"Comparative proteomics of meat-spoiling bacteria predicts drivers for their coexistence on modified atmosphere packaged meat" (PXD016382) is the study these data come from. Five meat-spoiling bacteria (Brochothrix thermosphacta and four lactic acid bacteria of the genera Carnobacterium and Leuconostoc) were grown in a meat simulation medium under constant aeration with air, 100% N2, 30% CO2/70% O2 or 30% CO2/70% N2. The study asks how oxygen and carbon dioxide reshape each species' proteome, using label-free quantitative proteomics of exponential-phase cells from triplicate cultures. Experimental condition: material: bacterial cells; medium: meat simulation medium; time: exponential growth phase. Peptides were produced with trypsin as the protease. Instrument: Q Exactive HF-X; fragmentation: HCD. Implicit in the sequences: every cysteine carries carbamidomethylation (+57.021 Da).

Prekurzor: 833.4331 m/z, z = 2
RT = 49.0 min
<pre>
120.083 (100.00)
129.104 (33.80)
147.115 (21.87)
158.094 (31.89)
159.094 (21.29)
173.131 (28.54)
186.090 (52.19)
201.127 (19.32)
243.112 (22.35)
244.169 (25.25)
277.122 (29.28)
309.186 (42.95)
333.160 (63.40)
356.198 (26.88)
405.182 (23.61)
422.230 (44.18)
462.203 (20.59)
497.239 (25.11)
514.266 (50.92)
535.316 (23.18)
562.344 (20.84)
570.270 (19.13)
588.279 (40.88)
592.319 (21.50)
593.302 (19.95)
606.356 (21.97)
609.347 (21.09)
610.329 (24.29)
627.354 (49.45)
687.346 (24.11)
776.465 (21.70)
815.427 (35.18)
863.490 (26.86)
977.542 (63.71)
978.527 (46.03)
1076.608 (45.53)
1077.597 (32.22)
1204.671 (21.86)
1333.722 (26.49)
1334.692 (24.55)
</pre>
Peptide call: NAFEQVNSGLALSSTK
Reliability: 0.90
Modifications: none
Formula: C71H116N20O26
Calculated monoisotopic mass: 1664.8370 Da
Error: +8.8 ppm
Intensity explained: 55%
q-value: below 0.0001
Stretches of unproven order: N1-A2, G9-L10, S13-T15
Matched peaks: 120.083 [immonium F], 129.104 [y1-H2O], 147.115 [y1], 158.094 [a2], 173.131 [int(LS-CO)], 186.090 [b2], 201.127 [int(LS)], 277.122 [int(FE)], 333.160 [b3], 405.182 [int(FEQ)], 422.230 [y4], 462.203 [b4], 535.316 [y5], 606.356 [y6], 776.465 [y8], 863.490 [y9], 977.542 [y10], 1076.608 [y11], 1204.671 [y12], 1333.722 [y13]